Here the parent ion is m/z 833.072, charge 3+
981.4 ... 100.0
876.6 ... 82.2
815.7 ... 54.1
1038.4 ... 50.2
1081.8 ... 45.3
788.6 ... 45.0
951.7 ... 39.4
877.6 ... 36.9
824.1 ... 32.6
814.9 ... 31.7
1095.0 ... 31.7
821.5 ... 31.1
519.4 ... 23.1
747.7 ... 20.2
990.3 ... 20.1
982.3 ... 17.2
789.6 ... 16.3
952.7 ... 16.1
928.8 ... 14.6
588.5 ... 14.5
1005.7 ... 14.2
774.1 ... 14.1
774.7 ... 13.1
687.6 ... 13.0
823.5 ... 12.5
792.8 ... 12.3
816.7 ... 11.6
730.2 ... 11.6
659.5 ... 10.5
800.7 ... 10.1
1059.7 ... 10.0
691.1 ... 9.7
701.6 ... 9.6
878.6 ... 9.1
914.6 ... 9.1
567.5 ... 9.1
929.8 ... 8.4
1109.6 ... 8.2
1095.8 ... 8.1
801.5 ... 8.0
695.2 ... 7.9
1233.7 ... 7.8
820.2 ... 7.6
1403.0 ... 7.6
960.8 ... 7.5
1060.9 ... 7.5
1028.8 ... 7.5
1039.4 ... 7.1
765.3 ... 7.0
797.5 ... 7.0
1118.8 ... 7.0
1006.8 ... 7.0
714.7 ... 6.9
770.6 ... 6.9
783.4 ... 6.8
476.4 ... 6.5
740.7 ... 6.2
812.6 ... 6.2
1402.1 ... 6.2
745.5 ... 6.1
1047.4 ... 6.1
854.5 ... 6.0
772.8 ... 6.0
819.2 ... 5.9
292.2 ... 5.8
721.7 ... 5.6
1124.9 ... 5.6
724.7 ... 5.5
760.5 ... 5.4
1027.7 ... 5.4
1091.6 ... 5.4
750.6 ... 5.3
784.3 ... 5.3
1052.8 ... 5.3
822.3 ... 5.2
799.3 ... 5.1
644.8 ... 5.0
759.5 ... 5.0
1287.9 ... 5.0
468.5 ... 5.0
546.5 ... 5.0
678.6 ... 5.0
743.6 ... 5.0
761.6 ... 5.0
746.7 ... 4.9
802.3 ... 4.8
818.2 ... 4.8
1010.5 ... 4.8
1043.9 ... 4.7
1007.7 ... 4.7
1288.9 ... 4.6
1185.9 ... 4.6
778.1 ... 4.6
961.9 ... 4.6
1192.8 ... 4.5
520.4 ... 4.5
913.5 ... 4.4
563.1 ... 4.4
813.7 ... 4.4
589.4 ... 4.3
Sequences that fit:
1. YQINPPSNPIYTGTPDTTFAGSR: 0.99
Elemental formula: C111H165N29O37 | Explained intensity: 21% | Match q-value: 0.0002 | Observed mass: 2496.194 Da | Residues whose order the peaks leave open: Y1-Q2, I3-N4, P5-N8, P9-I10, Y11-T14, D16-T18, F19-R23
Labelled peaks:
292.2,b2
519.4,b4 or y5-H2O
687.6,y13^2
774.1,b14^2
792.8,y15^2
854.5,y8
914.6,b8
951.7,y9
952.7,y9 13C
981.4,b18^2
990.3,y19^2
1109.6,y11 or b21-H2O^2

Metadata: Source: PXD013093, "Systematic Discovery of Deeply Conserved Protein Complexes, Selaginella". Source organism: Selaginella moellendorffii. Sample details: run type: fraction series; material: green tissue; extract: native protein extract, size exclusion chromatography; fraction: SEC fraction 05. Proteins were cut into peptides with trypsin. The experiment used Orbitrap Fusion Lumos as its mass spectrometer. The fragment scans are low resolution (about ±0.5 m/z).